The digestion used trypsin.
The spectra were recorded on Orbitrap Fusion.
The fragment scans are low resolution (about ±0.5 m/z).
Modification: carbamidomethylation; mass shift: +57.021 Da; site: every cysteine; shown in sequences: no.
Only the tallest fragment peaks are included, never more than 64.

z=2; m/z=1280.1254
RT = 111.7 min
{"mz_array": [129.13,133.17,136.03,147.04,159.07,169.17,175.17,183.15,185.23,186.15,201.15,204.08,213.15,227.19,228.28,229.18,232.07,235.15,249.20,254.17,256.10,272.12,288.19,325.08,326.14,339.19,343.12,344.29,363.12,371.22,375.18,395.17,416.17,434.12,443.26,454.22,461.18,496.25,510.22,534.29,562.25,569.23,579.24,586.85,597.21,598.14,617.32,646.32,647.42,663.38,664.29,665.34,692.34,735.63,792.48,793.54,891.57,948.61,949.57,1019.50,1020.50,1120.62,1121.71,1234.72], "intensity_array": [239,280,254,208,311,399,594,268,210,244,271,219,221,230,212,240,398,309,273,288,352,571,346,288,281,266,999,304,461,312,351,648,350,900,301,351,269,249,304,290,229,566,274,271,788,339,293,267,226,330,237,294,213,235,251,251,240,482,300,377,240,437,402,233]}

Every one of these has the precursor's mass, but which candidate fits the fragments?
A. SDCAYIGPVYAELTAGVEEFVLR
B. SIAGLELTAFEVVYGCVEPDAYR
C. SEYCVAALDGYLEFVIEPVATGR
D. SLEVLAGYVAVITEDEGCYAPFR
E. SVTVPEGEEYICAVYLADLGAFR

Option A: SDCAYIGPVYAELTAGVEEFVLR. Looking at matched b and y ions, we get 13 for A, 3 for B, 2 for C, 2 for D and 3 for E.

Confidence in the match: 99%
Explained peaks:
- 136.03: imm(Y)
- 175.17: y1
- 288.19: y2
- 363.12: b3
- 416.17: b4-H2O
- 434.12: b4
- 534.29: y4
- 569.23: a5
- 579.24: b5-H2O
- 597.21: b5
- 598.14: b5 isotope
- 617.32: y11++
- 646.32: y5-NH3
- 663.38: y5
- 692.34: b6-H2O
- 792.48: y6
- 891.57: y7
- 948.61: y8
- 949.57: y8 isotope
- 1019.50: y9
- 1020.50: y9 isotope
- 1120.62: y10